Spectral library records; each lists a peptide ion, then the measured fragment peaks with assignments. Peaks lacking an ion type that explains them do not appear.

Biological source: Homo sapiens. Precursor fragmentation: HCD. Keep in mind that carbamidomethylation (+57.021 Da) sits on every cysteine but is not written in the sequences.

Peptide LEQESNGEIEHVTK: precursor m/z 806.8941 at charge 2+
129.102 : 6 y1-H2O
130.086 : 6 y1-NH3
147.113 : 20 y1
215.139 : 49 a2
230.114 : 5 internal EQ-CO
230.150 : 5 y2-H2O
240.098 : 18 internal EQ-H2O
243.134 : 57 b2
248.160 : 43 y2
258.108 : 53 internal EQ
347.228 : 19 y3
371.192 : 37 b3
387.149 : 5 internal EQE
483.209 : 7 b4-NH3
484.285 : 47 y4
500.234 : 8 b4
548.770 : 6 y10-NH3(2+)
613.330 : 29 y5
676.827 : 55 y12-H2O(2+)
677.320 : 86 y12-NH3(2+)
685.832 : 25 y12(2+)
726.414 : 33 y6
741.339 : 11 y13-H2O(2+)
741.842 : 21 y13-NH3(2+)
797.890 : 9 precursor-H2O(2+)
798.382 : 31 precursor-NH3(2+)
912.470 : 44 y8
1026.523 : 29 y9
1113.558 : 100 y10
1224.594 : 9 y11-H2O
1225.567 : 8 y11-NH3
1242.587 : 41 y11
1353.614 : 24 y12-NH3
1370.650 : 9 y12
Match confidence: almost certain, 99%

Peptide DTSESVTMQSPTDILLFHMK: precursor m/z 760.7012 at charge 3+
173.128 : 8 internal VT-CO
189.087 : 63 a2
198.087 : 7 internal QS-H2O
199.071 : 41 b2-H2O
201.123 : 11 internal VT
205.100 : 31 internal TM-CO
216.099 : 10 internal QS
217.082 : 55 b2
227.176 : 7 internal IL
233.096 : 11 internal TM
260.107 : 11 internal MQ
278.153 : 7 y2
286.103 : 61 b3-H2O
288.155 : 11 internal SVT
304.115 : 8 b3
316.149 : 6 internal ESV
361.154 : 10 internal TMQ
415.146 : 10 b4-H2O
415.212 : 15 y3
562.281 : 38 y4
607.834 : 14 y10(2+)
675.364 : 30 y5
706.375 : 11 y12-H2O(2+)
706.869 : 13 y12-NH3(2+)
788.450 : 40 y6
1016.551 : 16 y8
1117.614 : 11 y9
1214.667 : 100 y10
1301.700 : 72 y11
1412.732 : 10 y12-NH3
1429.749 : 12 y12
1560.785 : 11 y13
Match confidence: almost certain, 99%

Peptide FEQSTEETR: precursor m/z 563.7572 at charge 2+
120.082 : 100 imm. F
175.120 : 7 y1
249.124 : 87 a2
276.168 : 41 y2
277.120 : 48 b2
405.210 : 23 y3
416.695 : 43 y7-H2O(2+)
474.199 : 5 b4-H2O
534.255 : 25 y4
635.306 : 28 y5
722.334 : 88 y6
832.382 : 19 y7-H2O
833.374 : 49 y7-NH3
850.391 : 85 y7
961.432 : 8 y8-H2O
979.438 : 20 y8
Match confidence: almost certain, 99%

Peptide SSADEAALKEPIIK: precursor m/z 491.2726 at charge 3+
129.103 : 52 y1-H2O
130.087 : 26 y1-NH3
131.082 : 12 internal SA-CO
141.067 : 6 internal SA-H2O
147.077 : 87 a2
147.114 : 45 y1
157.062 : 18 b2-H2O
159.077 : 15 internal SA
175.072 : 45 b2
183.149 : 3 internal PI-CO
187.072 : 18 internal AD
201.088 : 4 internal EA
211.145 : 3 internal PI
217.083 : 5 internal DE-CO
228.098 : 9 b3-H2O
242.187 : 11 y2-H2O
245.077 : 15 internal DE
260.198 : 31 y2
272.125 : 4 internal EAA
274.105 : 5 internal SAD
316.115 : 30 internal ADE
387.151 : 25 internal ADEA
420.780 : 9 y7(2+)
456.301 : 5 y8(2+)
468.285 : 10 internal LKEP
470.336 : 45 y4
485.270 : 5 precursor-H2O(3+)
547.334 : 12 y10-H2O(2+)
556.343 : 29 y10(2+)
581.366 : 24 y5-H2O
599.377 : 19 y5
613.855 : 62 y11(2+)
649.375 : 100 y12(2+)
683.883 : 5 y13-H2O(2+)
692.890 : 44 y13(2+)
727.474 : 50 y6
840.555 : 37 y7
911.593 : 31 y8
982.633 : 17 y9
Match confidence: almost certain, 99%

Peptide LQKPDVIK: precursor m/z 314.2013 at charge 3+
129.103 : 100 y1-H2O
130.087 : 22 y1-NH3
147.114 : 36 y1
242.151 : 2 b2
242.187 : 2 y2-H2O
260.198 : 21 y2
286.177 : 8 y5(2+)
308.526 : 2 precursor-NH3(3+)
308.858 : 2 precursor-NH3(3+)+i
312.157 : 51 internal PDV
341.711 : 2 y6-NH3(2+)
350.225 : 5 y6(2+)
353.218 : 2 b3-NH3
359.266 : 15 y3
405.251 : 29 y7-H2O(2+)
405.745 : 49 y7-NH3(2+)
425.242 : 15 internal PDVI
440.251 : 3 internal KPDV
474.293 : 9 y4
571.348 : 82 y5
663.387 : 7 b6-H2O
681.392 : 3 b6
Match confidence: almost certain, 99%

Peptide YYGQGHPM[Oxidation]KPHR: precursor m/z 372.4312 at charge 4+
136.076 : 100 imm. Y
167.093 : 5 internal GH-CO
175.119 : 11 y1
186.088 : 2 internal GQ
193.097 : 2 internal YG-CO
195.088 : 6 internal GH
205.119 : 3 y3(2+)
221.093 : 1 internal YG
235.119 : 1 internal HP
245.096 : 2 internal PM[Oxidation]
295.151 : 1 y2-NH3
299.139 : 7 a2
312.178 : 4 y2
342.685 : 2 y5(2+)
359.212 : 5 y6-CH4SO(2+)
380.168 : 5 internal GQGH
391.211 : 8 y6(2+)
392.203 : 1 y3-NH3
409.231 : 17 y3
427.740 : 1 y7-CH4SO(2+)
456.251 : 2 y8-CH4SO(2+)
459.739 : 2 y7(2+)
488.252 : 4 y8(2+)
537.327 : 4 y4
543.767 : 3 y9-NH3(2+)
548.792 : 7 y10-CH4SO(2+)
572.279 : 1 y10-NH3(2+)
580.791 : 6 y10(2+)
620.365 : 2 y5-CH4SO
684.365 : 2 y5
717.416 : 15 y6-CH4SO
781.414 : 14 y6
Match confidence: almost certain, 99%